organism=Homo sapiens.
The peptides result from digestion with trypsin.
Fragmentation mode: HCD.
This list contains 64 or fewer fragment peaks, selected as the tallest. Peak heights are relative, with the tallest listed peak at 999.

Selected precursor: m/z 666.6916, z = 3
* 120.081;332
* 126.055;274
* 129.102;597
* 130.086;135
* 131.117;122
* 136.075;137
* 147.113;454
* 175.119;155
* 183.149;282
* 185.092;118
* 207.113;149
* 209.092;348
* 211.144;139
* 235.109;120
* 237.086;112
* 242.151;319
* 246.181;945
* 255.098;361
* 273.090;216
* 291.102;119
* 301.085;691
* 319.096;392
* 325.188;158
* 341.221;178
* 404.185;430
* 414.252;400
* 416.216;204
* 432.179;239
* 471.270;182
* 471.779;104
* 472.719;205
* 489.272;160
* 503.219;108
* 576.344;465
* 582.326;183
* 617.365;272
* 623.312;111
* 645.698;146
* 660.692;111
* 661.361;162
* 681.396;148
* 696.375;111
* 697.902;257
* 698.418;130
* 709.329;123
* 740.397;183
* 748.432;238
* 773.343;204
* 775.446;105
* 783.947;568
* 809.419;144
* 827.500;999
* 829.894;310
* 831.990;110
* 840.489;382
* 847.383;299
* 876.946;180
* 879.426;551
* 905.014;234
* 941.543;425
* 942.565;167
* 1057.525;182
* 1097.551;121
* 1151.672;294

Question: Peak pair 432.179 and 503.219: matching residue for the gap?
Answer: Gap 71.040: alanine (A), residue mass 71.037.

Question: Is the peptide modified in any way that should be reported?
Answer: Yes, it bears acetylation on the N-terminus and oxidation on M1.

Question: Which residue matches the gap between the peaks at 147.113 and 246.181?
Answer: The gap comes to 99.068. The residue that fits is valine (V), residue mass 99.068.

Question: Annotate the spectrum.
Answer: 147.113 y1; 246.181 y2; 489.272 y4; 617.365 y5; 827.500 y7; 414.252 y7(2+); 941.543 y8; 471.270 y8(2+); 1151.672 y10; 576.344 y10(2+); 697.902 y12(2+); 748.432 y13(2+); 783.947 y14(2+); 840.489 y15(2+); 905.014 y16(2+); 319.096 b2; 432.179 b3; 503.219 b4; 847.383 b7; 472.719 b8(2+); 1057.525 b9; 876.946 b15(2+); 129.102 y1-H2O; 130.086 y1-NH3; 775.446 y14-NH3(2+); 255.098 b2-CH4SO; 301.085 b2-H2O; 291.102 a2; 404.185 a3; 660.692 precursor-H2O(3+); 183.149 int PL-CO; 211.144 int PL; 325.188 int PLN; 416.216 int ATKD; 582.326 int PIKQD; 681.396 int PIKQDV

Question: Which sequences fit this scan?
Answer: [Acetyl]-M[Oxidation]EIATKDPLNPIKQDVK
Confidence: near certain
Close rivals: none in contention

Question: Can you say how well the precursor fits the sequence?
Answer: From the calculated m/z, 666.6907, an error of +1.3 ppm follows.

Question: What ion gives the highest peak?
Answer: At m/z 827.500: y7, corresponding to the last 7 residues (PIKQDVK), charge 1+.

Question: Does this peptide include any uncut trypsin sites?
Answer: The count is 2, after K6 and K13.

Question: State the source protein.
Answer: Inorganic pyrophosphatase (PPA1, Q15181), residues 58 to 74.